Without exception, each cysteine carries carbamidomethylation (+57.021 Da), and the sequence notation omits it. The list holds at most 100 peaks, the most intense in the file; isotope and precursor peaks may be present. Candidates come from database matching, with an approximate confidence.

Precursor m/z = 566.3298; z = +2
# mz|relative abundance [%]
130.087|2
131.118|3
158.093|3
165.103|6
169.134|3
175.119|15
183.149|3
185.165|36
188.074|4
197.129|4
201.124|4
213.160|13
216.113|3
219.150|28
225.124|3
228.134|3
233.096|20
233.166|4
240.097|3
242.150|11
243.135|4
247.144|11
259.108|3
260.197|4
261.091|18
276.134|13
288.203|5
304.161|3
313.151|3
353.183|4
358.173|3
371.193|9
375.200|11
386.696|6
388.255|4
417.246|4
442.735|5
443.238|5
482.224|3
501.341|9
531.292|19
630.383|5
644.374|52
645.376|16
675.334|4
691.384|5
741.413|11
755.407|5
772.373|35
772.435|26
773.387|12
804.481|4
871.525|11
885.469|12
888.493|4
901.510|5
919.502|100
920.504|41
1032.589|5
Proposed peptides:
#1 VIFQLK[+27.9949]AER, probability 90%
Mods: formylation on K6
Calculated monoisotopic mass: 1130.6448 Da
Intensity explained: 56%
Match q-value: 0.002
Residues the ladder does not order: none
Matched peaks: y1-NH3 at 158.09, y1 at 175.12, a2 at 185.17, b2 at 213.16, internal K[+27.9949]A at 228.13, internal QL at 242.15, internal FQ at 276.13, y2 at 304.16, y3-NH3 at 358.17, y3 at 375.20, y4 at 531.29, y5 at 644.37, y5 iso1 at 645.38, y6-NH3 at 755.41, y6 at 772.44, y7 at 919.50, y7 iso1 at 920.50, y8 at 1032.59

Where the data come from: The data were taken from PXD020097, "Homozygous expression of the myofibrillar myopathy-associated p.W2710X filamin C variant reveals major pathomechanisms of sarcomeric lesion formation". In terms of species, the sample is from Mus musculus. Recorded for this sample: material: soleus muscle fiber sarcoplasm, laser-microdissected; extract: tryptic digest. The sample was digested using trypsin. Spectra were acquired on Q Exactive.